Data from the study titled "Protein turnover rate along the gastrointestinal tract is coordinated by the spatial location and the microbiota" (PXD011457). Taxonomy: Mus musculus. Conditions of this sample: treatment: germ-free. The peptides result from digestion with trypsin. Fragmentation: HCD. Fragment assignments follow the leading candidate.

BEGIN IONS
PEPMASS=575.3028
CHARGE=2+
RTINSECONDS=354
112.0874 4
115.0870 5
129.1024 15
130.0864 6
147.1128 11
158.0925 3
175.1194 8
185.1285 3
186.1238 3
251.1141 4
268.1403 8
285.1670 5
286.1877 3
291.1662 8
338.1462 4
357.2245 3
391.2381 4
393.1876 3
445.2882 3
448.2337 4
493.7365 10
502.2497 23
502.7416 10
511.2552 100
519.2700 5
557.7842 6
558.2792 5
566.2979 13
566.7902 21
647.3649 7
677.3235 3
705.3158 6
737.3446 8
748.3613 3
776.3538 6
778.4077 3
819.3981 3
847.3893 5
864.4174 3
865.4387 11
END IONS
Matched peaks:
147.1128	y1
445.2882	y4
647.3649	y6
778.4077	y7
865.4387	y8
285.1670	b2
705.3158	b6
776.3538	b7
847.3893	b8
502.2497	b9^2
129.1024	y1-H2O
130.0864	y1-NH3
286.1877	y2-NH3
357.2245	y3-NH3
268.1403	b2-NH3
493.7365	b9-NH3^2
677.3235	a6
748.3613	a7
819.3981	a8
566.2979	parent-H2O^2
566.7902	parent-NH3^2
112.0874	R-NH3 immonium
Putative IDs: {"QRSMAMAARK": "firm"}
Formula: C45H84N18O13S2 | Precursor mass error: +0.3 ppm | Bond coverage: 7 of 9 | Neutral mass: 1148.591 Da